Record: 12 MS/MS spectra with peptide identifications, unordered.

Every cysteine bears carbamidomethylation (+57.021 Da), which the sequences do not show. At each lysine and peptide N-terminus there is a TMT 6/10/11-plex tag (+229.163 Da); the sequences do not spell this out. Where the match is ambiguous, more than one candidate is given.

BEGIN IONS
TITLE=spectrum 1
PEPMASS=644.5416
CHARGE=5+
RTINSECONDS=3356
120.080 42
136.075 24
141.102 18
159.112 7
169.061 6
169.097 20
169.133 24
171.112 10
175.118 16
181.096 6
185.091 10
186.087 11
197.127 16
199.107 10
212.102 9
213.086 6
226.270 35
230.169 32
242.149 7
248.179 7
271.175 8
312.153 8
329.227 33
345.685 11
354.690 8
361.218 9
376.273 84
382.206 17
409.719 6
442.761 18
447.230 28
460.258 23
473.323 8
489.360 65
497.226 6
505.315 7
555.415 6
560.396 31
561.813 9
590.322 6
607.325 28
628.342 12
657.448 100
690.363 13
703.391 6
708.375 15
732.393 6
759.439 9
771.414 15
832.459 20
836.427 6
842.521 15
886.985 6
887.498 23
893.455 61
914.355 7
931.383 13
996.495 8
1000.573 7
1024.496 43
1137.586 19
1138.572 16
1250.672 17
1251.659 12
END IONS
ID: TEFTQGMILPTMNGESVDPVGQPALK (prob. 0.99)
Ion assignments: y1 376.273 | y2 489.360 | y3 560.396 | y4 657.448 | y4^2+ 329.227 | y6 842.521 | b2 460.258 | b3 607.325 | b4 708.375 | b5 836.427 | b6 893.455 | b7 1024.496 | b8 1137.586 | b9 1250.672 | b4-H2O 690.363 | a7 996.495 | int. PA-CO 141.102 | int. PA 169.097 | int. PV-CO 169.133 | int. PT-CO 171.112 | int. PT-H2O 181.096 | int. DP-CO 185.091 | int. QG 186.087 | int. PV 197.127 | int. PT 199.107 | int. DP 213.086 | int. VDP 312.153 | int. PVGQ 382.206 | imm. F 120.080 | cleaved tag 230.169

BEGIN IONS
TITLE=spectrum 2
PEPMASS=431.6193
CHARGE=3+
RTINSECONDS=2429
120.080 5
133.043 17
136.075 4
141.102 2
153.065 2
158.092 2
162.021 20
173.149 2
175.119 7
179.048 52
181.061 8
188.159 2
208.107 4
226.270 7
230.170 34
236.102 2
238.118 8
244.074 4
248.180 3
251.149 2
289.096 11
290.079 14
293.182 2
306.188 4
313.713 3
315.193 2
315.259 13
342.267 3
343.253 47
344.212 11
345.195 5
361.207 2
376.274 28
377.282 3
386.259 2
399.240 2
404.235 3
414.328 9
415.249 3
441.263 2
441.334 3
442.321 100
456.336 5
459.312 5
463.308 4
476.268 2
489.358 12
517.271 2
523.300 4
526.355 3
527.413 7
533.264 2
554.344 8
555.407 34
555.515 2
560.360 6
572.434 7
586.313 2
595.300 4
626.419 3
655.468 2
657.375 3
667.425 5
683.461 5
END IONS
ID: NPLLHLK (prob. 0.90)
Ion assignments: y1 376.274 | y2 489.358 | y3 626.419 | y3^2+ 313.713 | b1 344.212 | b2 441.263 | b3 554.344 | b4 667.425 | a3 526.355 | cleaved tag 230.170

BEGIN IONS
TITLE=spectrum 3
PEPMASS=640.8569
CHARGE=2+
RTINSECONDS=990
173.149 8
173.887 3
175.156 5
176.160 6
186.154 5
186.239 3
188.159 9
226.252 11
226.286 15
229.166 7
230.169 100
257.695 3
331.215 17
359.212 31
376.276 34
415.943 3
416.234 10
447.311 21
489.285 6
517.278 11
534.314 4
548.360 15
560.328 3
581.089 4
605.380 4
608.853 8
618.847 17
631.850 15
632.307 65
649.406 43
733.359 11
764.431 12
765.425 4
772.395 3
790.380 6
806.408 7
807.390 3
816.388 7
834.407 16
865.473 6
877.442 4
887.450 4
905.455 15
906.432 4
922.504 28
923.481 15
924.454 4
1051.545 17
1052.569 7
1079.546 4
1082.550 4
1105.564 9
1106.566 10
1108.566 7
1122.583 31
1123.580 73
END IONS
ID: EGTDTTAK (prob. 0.99)
Ion assignments: y1 376.276 | y2 447.311 | y3 548.360 | y4 649.406 | y5 764.431 | y6 865.473 | y7 922.504 | b1 359.212 | b2 416.234 | b3 517.278 | b4 632.307 | b5 733.359 | b6 834.407 | b6-H2O 816.388 | a1 331.215 | a3 489.285 | a6 806.408 | prec-H2O^2+ 631.850 | cleaved tag 230.169

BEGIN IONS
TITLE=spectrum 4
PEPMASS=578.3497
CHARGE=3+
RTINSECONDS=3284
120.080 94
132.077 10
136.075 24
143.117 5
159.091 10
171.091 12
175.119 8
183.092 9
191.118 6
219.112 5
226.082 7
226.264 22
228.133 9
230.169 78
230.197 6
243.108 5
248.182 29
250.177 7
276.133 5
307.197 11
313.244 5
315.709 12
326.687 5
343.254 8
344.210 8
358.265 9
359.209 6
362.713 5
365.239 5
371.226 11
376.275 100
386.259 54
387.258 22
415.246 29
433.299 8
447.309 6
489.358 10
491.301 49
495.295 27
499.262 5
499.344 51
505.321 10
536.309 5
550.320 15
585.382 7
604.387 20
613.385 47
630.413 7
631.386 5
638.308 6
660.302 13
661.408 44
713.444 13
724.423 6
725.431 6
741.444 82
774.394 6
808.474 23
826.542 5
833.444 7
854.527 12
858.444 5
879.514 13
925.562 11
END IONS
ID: GVINQLAFGIDK (prob. 0.99)
Ion assignments: y1 376.275 | y2 491.301 | y3 604.387 | y4 661.408 | y5 808.474 | y6 879.514 | b2 386.259 | b3 499.344 | b4 613.385 | b5 741.444 | b6 854.527 | b7 925.562 | b5-NH3 724.423 | a2 358.265 | a5 713.444 | int. AF-CO 191.118 | int. AF 219.112 | int. IN 228.133 | int. NQ 243.108 | int. AFG 276.133 | imm. F 120.080 | cleaved tag 230.169

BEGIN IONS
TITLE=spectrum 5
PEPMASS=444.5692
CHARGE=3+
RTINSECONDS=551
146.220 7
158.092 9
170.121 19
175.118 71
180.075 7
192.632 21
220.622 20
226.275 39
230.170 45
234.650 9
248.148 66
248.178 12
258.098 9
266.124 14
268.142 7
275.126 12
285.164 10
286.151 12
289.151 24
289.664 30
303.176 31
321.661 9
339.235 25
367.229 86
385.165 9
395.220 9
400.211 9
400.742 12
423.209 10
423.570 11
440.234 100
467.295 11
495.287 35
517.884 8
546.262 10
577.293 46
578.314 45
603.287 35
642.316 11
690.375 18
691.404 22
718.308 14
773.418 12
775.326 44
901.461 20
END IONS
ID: HQM(+15.99)LHHQR (prob. 0.99)
Ion assignments: y1 175.118 | y2 303.176 | y3 440.234 | y3^2+ 220.622 | y4 577.293 | y4^2+ 289.151 | y5 690.375 | b1 367.229 | b2 495.287 | b2^2+ 248.148 | b3 642.316 | b3^2+ 321.661 | y1-NH3 158.092 | y2-H2O 285.164 | y2-NH3 286.151 | y3-NH3 423.209 | y6-CH4SO 773.418 | b4-CH4SO 691.404 | a1 339.235 | a2 467.295 | int. HQ 266.124 | int. HH 275.126 | cleaved tag 230.170

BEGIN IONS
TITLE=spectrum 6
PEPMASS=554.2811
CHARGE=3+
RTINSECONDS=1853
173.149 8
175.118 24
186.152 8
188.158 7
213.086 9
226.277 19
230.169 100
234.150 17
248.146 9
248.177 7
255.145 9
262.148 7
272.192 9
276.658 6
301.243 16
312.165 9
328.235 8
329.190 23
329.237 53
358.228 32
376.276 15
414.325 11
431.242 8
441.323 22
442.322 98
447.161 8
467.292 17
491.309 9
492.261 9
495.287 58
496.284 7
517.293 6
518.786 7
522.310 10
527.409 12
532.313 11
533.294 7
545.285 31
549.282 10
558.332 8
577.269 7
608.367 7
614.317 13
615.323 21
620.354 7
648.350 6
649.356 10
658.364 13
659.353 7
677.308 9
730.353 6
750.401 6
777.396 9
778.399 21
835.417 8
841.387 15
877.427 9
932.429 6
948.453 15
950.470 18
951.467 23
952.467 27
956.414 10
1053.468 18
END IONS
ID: QHIPDTYLCER (prob. 0.99)
Ion assignments: y1 175.118 | y4 577.269 | y6 841.387 | y7 956.414 | y8 1053.468 | b1 358.228 | b2 495.287 | b2^2+ 248.146 | b3 608.367 | y3-NH3 447.161 | a2 467.292 | cleaved tag 230.169

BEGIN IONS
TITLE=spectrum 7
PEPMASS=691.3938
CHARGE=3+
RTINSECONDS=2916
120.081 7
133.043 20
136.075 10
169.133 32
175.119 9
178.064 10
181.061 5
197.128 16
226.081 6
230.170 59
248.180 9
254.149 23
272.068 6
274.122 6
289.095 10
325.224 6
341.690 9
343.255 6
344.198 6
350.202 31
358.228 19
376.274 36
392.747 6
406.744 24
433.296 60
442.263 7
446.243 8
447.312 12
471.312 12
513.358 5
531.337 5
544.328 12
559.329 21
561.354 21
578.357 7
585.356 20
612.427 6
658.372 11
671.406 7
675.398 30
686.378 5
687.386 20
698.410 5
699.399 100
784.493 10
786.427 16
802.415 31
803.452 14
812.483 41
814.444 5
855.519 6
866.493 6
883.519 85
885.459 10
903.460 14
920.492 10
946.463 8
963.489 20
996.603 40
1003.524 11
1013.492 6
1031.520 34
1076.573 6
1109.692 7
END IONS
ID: QLNNLALLCQNQGK (prob. 0.99)
Ion assignments: y1 376.274 | y2 433.296 | y3 561.354 | y4 675.398 | y5 803.452 | y6 963.489 | y7 1076.573 | y10^2+ 687.386 | b1 358.228 | b2 471.312 | b3 585.356 | b4 699.399 | b5 812.483 | b6 883.519 | b7 996.603 | b8 1109.692 | y3-NH3 544.328 | y4-NH3 658.372 | y5-NH3 786.427 | y6-NH3 946.463 | b6-NH3 866.493 | a4 671.406 | a6 855.519 | int. LC 274.122 | int. CQ 289.095 | imm. C(cam) 133.043 | cleaved tag 230.170

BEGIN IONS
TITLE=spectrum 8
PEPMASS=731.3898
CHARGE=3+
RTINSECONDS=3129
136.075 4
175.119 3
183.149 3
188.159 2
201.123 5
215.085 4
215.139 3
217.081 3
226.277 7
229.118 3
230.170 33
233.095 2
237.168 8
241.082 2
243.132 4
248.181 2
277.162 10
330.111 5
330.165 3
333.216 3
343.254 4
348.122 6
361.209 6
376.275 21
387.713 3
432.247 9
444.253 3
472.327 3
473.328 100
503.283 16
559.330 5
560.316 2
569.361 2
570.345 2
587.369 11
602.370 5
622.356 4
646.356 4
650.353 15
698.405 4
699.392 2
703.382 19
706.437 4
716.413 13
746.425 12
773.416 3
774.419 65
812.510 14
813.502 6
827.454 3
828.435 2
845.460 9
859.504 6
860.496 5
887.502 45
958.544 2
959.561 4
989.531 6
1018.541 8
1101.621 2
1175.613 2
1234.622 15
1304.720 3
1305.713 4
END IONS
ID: LSESGAIMTDLEENPK (prob. 0.99)
Ion assignments: y1 376.275 | y2 473.328 | y2^2+ 237.168 | y3 587.369 | y4 716.413 | y5 845.460 | y6 958.544 | b1 343.254 | b3 559.330 | b4 646.356 | b5 703.382 | b6 774.419 | b7 887.502 | b8 1018.541 | b10 1234.622 | y3-H2O 569.361 | y3-NH3 570.345 | y4-H2O 698.405 | y4-NH3 699.392 | y5-NH3 828.435 | a6 746.425 | a7 859.504 | int. DL-CO 201.123 | int. MT-H2O 215.085 | int. LE-CO 215.139 | int. SE 217.081 | int. DL 229.118 | int. MT 233.095 | int. LE 243.132 | int. MTD-H2O 330.111 | int. TDL 330.165 | int. MTD 348.122 | cleaved tag 230.170

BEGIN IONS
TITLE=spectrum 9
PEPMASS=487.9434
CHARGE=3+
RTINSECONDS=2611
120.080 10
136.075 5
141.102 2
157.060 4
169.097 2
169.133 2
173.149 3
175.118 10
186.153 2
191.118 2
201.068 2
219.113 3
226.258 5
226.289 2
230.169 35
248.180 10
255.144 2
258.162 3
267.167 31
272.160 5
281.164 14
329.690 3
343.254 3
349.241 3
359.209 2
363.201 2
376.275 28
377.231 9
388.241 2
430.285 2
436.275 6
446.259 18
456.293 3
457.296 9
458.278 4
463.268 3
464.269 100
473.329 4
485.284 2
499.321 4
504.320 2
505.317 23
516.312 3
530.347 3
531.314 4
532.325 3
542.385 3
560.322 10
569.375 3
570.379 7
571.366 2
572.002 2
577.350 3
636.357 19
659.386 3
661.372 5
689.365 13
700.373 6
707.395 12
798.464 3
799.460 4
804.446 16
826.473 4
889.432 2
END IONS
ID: FSPPPAMEK (prob. 0.99)
Ion assignments: y1 376.275 | y2 505.317 | y3 636.357 | y4 707.395 | y5 804.446 | b2 464.269 | b2-H2O 446.259 | a1 349.241 | a2 436.275 | int. PA-CO 141.102 | int. PA 169.097 | int. PPPA 363.201 | imm. F 120.080 | cleaved tag 230.169

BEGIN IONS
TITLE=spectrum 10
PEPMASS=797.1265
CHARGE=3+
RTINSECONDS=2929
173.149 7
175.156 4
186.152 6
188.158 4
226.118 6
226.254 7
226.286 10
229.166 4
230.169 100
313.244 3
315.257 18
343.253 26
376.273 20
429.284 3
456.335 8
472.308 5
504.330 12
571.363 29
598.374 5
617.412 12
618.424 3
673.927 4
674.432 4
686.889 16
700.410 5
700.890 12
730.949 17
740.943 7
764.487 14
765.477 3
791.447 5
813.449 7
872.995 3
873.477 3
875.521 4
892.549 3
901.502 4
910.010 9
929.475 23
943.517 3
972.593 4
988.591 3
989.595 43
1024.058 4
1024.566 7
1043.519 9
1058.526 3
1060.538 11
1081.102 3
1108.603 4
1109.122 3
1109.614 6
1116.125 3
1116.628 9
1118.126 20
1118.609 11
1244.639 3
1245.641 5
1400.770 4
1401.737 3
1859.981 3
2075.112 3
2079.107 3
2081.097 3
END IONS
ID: ILDENDNKPQFLQK (prob. 0.99)
Ion assignments: y1 376.273 | y2 504.330 | y3 617.412 | y4 764.487 | y5 892.549 | y6 989.595 | y7^2+ 673.927 | y8^2+ 730.949 | y11^2+ 910.010 | y13^2+ 1024.058 | b1 343.253 | b2 456.335 | b3 571.363 | b4 700.410 | b6 929.475 | b7 1043.519 | b8 1400.770 | b8^2+ 700.890 | b10^2+ 813.449 | b12^2+ 943.517 | y5-NH3 875.521 | y11-NH3^2+ 901.502 | a1 315.257 | prec-NH3^3+ 791.447 | int. PQ 226.118 | int. NK 472.308 | cleaved tag 230.169 | y7^2+ M+1 674.432 | y13^2+ M+1 1024.566

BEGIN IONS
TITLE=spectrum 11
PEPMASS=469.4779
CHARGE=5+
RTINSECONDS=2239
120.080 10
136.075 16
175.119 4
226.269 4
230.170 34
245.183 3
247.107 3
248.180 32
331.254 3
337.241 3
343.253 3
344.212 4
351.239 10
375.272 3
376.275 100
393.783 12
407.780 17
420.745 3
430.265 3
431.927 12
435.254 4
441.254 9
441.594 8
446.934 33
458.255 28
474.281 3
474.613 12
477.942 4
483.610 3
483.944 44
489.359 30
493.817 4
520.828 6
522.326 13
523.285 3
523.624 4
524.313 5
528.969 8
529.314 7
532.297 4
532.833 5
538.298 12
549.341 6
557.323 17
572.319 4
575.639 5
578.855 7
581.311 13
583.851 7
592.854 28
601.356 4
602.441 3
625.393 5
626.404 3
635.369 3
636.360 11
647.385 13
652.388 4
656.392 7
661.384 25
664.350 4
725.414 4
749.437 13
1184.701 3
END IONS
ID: KNIPEGSHQYELLK (prob. 0.99)
Ion assignments: y1 376.275 | y2 489.359 | y2^2+ 245.183 | y3 602.441 | b2^2+ 351.239 | b3^2+ 407.780 | b5^2+ 520.828 | b6^2+ 549.341 | b7 1184.701 | b7^2+ 592.854 | b8^2+ 661.384 | b8^3+ 441.254 | b9^2+ 725.414 | b9^3+ 483.944 | b10^3+ 538.298 | b11^3+ 581.311 | b7-H2O^2+ 583.851 | imm. Y 136.075 | cleaved tag 230.170

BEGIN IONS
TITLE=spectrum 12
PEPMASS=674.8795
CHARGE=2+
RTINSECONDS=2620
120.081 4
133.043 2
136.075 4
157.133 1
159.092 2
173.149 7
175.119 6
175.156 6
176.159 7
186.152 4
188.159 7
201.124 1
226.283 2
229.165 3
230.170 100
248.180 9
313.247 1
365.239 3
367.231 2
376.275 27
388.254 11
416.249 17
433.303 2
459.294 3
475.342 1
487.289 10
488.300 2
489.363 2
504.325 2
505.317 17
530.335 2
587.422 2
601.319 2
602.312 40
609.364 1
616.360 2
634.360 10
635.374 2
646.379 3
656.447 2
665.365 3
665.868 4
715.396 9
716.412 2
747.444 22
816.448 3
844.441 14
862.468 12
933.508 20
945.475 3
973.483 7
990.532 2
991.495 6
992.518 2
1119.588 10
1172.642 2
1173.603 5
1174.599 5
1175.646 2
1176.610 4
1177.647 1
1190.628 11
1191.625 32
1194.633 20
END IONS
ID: WADLEEK (prob. 0.99)
Ion assignments: y1 376.275 | y2 505.317 | y3 634.360 | y4 747.444 | y5 862.468 | y6 933.508 | b1 416.249 | b2 487.289 | b3 602.312 | b4 715.396 | b5 844.441 | b6 973.483 | a1 388.254 | a2 459.294 | a5 816.448 | prec-H2O^2+ 665.868 | imm. W 159.092 | cleaved tag 230.170

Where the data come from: Species of origin: Homo sapiens. The sample: strain: SaOS-2; material: osteosarcoma cells; tmt mix: MST4 overexpression and empty vector control, three replicates each. The peptides come from proteins digested with trypsin. Setup: Orbitrap Fusion, HCD.